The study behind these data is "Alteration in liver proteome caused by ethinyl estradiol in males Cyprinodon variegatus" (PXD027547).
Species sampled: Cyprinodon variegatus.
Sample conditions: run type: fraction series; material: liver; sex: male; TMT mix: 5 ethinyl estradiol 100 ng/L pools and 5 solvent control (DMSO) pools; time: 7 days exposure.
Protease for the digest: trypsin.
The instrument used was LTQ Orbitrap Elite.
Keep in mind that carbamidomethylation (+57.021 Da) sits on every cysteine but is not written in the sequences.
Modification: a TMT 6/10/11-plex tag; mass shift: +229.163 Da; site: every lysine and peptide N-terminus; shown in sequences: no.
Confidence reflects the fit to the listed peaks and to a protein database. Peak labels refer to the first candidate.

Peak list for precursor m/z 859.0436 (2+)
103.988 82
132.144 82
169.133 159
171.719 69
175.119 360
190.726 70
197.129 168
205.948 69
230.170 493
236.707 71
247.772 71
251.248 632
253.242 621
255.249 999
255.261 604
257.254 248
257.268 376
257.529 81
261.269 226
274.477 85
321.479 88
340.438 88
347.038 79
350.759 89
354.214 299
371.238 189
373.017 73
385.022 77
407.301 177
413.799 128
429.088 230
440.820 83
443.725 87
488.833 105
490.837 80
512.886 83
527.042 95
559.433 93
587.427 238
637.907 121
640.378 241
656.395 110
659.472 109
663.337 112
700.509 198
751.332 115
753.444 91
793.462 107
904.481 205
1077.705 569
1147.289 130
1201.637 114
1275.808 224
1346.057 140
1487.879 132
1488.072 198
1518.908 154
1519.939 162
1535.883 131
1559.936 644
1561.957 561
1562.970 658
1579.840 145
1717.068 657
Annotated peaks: precursor at 1717.068; b5 at 1077.705; intact tag at 230.170; y1 at 175.119; y3-NH3 at 354.214; y6 at 640.378; b1 at 587.427; b7 at 1275.808; y8 at 904.481; b2 at 700.509; y3 at 371.238; a1 at 559.433
Best hit: KIIYTPTAPVR (very high)
Modified residues: only the fixed ones; Source protein: 2-iminobutanoate/2-iminopropanoate deaminase (A0A3Q2DJZ4); Taxon: Cyprinodon variegatus; Stretches of unproven order: Y4-T5, P6-T7, P9-V10